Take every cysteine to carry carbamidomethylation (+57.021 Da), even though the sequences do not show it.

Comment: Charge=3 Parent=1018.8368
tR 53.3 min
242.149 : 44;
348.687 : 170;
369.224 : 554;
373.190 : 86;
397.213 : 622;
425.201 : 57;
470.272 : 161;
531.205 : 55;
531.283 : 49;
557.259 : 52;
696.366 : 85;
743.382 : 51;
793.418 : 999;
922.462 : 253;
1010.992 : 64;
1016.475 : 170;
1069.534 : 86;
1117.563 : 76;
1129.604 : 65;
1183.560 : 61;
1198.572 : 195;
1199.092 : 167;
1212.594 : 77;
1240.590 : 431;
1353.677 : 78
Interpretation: QIMIQESADPVFVNELGNFEPPETPPR, probability 99%
Intensity explained: 83%
Source protein: Polypeptide N-acetylgalactosaminyltransferase (NEZAVI_LOCUS12276, A0A9P0MST1)
Location: 44-70
Organism: Nezara viridula
Residues whose order the peaks leave open: Q1-I2, I4-E6, S7-D9, P10-V11, F12-E15, G17-N18, P22-E23, P25-R27
Fragment assignments: 369.224 = y3 +PPR | 470.272 = y4 +T | 696.366 = y6 +PE | 348.687 = y6^2 | 793.418 = y7 +P | 397.213 = y7^2 | 922.462 = y8 +E | 1069.534 = y9 +F | 1240.590 = y11 +GN | 1353.677 = y12 +L | 242.149 = b2 +QI | 373.190 = b3 +M | 743.382 = b6 +IQE | 1016.475 = b9 +SAD | 1212.594 = b11 +PV | 425.201 = internal PPET

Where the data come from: The sample comes from Nezara viridula. Sample conditions: material: salivary glands; sex and stage: mature female; extract: soluble protein extract, trypsin digest. The peptides come from proteins digested with trypsin. Measurements were performed with Q Exactive Plus as the instrument.